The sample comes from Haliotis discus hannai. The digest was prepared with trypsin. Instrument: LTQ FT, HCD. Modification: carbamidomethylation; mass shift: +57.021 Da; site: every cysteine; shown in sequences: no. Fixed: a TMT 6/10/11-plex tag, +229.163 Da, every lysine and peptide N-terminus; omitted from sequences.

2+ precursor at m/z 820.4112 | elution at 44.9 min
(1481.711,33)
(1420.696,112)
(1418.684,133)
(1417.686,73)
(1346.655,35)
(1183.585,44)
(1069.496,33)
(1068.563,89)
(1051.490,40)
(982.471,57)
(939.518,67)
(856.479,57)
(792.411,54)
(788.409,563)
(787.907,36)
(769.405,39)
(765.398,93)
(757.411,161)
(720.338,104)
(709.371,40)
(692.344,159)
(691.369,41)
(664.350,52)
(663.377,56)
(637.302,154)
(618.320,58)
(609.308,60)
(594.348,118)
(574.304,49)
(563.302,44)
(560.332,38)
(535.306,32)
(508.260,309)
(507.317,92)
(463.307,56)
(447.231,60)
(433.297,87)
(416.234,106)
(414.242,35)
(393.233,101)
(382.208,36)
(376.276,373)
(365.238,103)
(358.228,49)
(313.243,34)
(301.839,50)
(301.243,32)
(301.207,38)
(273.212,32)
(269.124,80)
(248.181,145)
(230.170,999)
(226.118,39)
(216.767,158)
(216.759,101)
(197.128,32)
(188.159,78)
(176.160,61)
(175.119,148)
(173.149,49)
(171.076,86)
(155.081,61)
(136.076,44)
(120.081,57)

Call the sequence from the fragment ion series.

The precursor at m/z 820.4112, charge 2+, has a neutral mass of 1638.808 Da.

Start at 19.018 (water plus a proton) and follow the y series from the C-terminus:
y1 376.276: +357.258 = K(+229.16)
y2 507.317: +131.041 = M
y3 594.348: +87.031 = S
y4 757.411: +163.063 = Y
y5 856.479: +99.068 = V
MH+ - last y ion: 783.34 = a gap of unknown composition

b series from the N-terminal end, starting value H+ (1.007):
b1 393.233: +392.226 = Y with the terminal +229.16
b2 508.260: +115.027 = D
b3 637.302: +129.042 = E

Given the precursor mass, the b ion at 637.302 and the y ion at 856.479 break bonds that are 147.04 apart: M(+15.99)

Sequence matched: YDEM[Oxidation]VYSMK (theoretical mass 1638.804 Da).

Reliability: very high, 99%
Fragment matches:
136.076  imm. Y
230.170  cleaved tag
365.238  a1
376.276  y1
393.233  b1
507.317  y2
508.260  b2
594.348  y3
609.308  a3
637.302  b3
720.338  b4-CH4SO
757.411  y4
788.409  parent-CH4SO++
856.479  y5
939.518  y6-CH4SO
982.471  b6-CH4SO
1068.563  y7-CH4SO
1069.496  b7-CH4SO
1183.585  y8-CH4SO